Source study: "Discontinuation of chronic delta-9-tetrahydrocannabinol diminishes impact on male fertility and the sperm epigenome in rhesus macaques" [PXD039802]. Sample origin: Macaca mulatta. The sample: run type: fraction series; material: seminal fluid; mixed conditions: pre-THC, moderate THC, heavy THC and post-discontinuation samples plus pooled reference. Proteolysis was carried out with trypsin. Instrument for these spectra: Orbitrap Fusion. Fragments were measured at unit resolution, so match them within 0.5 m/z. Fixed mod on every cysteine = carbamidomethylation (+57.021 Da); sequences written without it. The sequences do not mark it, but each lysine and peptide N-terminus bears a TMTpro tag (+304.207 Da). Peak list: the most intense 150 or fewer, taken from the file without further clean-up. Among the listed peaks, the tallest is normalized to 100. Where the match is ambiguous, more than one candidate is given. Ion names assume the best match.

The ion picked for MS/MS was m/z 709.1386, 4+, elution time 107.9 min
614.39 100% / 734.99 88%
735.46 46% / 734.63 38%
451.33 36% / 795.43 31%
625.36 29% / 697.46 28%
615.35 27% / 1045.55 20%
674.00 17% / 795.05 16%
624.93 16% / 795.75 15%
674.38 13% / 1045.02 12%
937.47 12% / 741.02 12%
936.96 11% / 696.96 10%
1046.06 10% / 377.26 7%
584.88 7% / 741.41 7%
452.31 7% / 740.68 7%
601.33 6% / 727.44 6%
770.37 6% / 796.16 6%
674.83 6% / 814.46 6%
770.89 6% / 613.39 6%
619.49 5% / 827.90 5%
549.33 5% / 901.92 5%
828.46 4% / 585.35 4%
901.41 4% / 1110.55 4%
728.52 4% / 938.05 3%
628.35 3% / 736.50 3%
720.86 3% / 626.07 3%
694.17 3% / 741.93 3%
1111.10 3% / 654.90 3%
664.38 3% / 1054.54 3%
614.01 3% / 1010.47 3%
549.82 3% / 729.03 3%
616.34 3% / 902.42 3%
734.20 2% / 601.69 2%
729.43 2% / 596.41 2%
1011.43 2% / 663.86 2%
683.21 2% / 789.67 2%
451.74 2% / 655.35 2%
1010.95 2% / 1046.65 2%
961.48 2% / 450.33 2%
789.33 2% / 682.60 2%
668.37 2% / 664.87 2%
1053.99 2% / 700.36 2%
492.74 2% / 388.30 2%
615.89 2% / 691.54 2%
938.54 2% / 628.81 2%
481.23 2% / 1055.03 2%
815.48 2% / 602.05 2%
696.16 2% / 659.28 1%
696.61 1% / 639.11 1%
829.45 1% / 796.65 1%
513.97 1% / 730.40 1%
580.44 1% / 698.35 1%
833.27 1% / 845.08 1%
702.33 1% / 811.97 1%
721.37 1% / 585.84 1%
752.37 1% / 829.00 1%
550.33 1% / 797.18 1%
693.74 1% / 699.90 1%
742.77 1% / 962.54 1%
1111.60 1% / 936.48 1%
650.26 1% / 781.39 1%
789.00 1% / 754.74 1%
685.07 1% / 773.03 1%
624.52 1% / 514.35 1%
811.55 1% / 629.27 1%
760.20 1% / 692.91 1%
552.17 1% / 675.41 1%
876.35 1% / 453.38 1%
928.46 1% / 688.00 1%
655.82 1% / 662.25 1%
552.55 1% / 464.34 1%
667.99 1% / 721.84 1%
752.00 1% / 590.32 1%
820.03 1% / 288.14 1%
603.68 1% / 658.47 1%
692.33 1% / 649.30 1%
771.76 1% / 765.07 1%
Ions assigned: 451.33 y1 | 614.39 y2 | 727.44 y3 | 697.46 y9 2+ | 628.35 b10 2+ | 663.86 b11 2+ | 720.86 b12 2+ | 827.90 b14 2+ | 937.47 b16 2+ | 1110.55 b19 2+ | 596.41 y2-H2O | 1045.02 b18-H2O 2+ | 615.35 y2 isotope | 728.52 y3 isotope
Rank 1: GTHVDLGLASANVDFAFSLYK
How sure: 99%
Mods: only the fixed ones; Molecular formula: C118[13C]14H203N27[15N]4O37; Calculated monoisotopic mass: 2832.5307 Da; Mass error: -1.9 ppm; Explained intensity: 28%; Cleavages seen: 8 of 20; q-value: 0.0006; Measured neutral mass: 2832.525 Da